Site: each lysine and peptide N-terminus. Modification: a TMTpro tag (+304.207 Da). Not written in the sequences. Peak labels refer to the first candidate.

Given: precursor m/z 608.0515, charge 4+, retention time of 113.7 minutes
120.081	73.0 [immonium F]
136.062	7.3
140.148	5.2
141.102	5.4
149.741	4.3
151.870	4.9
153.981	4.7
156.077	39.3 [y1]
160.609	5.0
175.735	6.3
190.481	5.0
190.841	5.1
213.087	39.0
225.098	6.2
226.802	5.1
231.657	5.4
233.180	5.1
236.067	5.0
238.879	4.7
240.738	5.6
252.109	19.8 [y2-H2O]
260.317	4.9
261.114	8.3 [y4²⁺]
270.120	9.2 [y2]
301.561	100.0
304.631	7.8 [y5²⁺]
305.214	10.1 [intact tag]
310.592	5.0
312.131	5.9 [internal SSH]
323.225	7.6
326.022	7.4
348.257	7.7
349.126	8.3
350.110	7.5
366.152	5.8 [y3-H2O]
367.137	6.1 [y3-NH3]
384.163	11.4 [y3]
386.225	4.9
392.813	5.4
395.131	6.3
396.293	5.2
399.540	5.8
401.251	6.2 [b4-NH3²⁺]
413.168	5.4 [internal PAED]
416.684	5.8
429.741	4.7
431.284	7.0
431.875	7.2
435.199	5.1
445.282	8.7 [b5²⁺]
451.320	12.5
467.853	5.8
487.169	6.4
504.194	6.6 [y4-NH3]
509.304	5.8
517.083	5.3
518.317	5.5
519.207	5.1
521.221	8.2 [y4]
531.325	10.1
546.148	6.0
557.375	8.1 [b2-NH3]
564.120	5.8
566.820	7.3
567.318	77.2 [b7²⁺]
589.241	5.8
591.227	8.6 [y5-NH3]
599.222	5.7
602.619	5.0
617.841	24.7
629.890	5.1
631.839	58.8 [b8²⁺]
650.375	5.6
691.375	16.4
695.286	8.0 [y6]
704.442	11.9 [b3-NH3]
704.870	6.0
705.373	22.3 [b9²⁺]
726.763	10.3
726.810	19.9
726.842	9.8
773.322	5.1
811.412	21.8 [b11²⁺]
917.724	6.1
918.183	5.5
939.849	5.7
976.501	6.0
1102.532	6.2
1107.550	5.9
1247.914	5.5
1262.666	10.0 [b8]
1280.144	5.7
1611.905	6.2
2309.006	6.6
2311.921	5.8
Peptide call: LRFPAEDEFPDLSSHNNH 0.99
Elemental formula: C101[13C]7H158N28[15N]2O34
Monoisotopic mass: 2428.1732 Da
Error: +1.5 ppm
Intensity explained: 44%
Organism: Mus musculus
Neutral mass: 2428.177 Da
Specificity: one end was not made by the enzyme
Order taken from the database: L1-A5, E6-D7, P10-D11

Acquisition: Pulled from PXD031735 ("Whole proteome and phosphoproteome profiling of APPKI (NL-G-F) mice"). The sample comes from Mus musculus. Recorded for this sample: material: brain. The proteins had been digested by trypsin. The peptide ions were fragmented by HCD; the mass spectrometer was Q Exactive HF.